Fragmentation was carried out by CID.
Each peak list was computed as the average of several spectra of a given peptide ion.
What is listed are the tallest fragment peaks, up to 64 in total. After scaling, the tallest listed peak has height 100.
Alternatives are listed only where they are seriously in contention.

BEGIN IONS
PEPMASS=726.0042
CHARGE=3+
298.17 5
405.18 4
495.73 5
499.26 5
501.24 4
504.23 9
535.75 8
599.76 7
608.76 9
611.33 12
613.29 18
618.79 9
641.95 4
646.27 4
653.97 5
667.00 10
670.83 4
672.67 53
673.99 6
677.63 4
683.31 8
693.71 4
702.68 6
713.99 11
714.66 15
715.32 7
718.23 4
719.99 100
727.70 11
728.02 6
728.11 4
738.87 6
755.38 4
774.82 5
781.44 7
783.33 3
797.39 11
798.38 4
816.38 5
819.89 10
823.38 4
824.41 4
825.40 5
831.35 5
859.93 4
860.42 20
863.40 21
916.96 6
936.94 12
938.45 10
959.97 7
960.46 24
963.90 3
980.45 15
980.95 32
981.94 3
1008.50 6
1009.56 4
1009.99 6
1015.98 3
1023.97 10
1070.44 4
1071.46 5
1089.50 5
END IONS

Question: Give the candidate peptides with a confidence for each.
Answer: ESSFSYHIHQYADIYTSK [99%]

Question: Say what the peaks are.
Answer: [(611.33, "y5"), (797.39, "y7"), (960.46, "y8"), (613.29, "y10^2+"), (819.89, "y13^2+"), (863.40, "y14^2+"), (936.94, "y15^2+"), (980.45, "y16^2+"), (653.97, "y16^3+"), (1023.97, "y17^2+"), (608.76, "b10^2+"), (783.33, "b13^2+"), (535.75, "y9-H2O^2+"), (1070.44, "b9-H2O"), (599.76, "b10-H2O^2+"), (774.82, "b13-NH3^2+"), (831.35, "b14-NH3^2+"), (719.99, "precursor-H2O^3+"), (501.24, "SYHI internal"), (980.95, "y16^2+ isotope"), (1071.46, "b9-H2O isotope")]